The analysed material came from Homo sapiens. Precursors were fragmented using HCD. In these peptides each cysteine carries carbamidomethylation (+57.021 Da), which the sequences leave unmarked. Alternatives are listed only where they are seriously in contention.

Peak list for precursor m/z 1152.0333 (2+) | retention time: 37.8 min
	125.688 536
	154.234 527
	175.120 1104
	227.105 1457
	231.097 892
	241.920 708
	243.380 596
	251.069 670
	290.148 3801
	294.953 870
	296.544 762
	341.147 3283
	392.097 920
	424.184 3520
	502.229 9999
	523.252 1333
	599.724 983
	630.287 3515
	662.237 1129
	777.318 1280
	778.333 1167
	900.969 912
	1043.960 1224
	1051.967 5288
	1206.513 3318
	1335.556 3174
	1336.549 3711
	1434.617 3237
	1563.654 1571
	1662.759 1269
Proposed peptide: SLPENTVQVESNEVM[Oxidation]GAPDDR (confidence 90%)
Modifications: oxidation on M15
Formula: C93H151N27O39S
Calculated mass: 2302.0383 Da
Precursor mass error: +6.0 ppm
Matched intensity: 71%
Cleavages seen: 9 of 20
Protein: Leucine-rich repeat flightless-interacting protein 1 (LRRFIP1, Q32MZ4)
Protein's organism: Homo sapiens
Neutral mass: 2302.052 Da
Peak assignments:
| m/z | ion |
|---|---|
| 175.12 | y1 |
| 227.11 | internal-PE |
| 290.15 | y2 |
| 341.15 | internal-PEN |
| 502.23 | y4 |
| 523.25 | b5-H2O |
| 630.29 | y6 |
| 777.32 | y7 |
| 1051.97 | y19^2 |
| 1206.51 | y11 |
| 1335.56 | y12 |
| 1336.55 | y12+i |
| 1434.62 | y13 |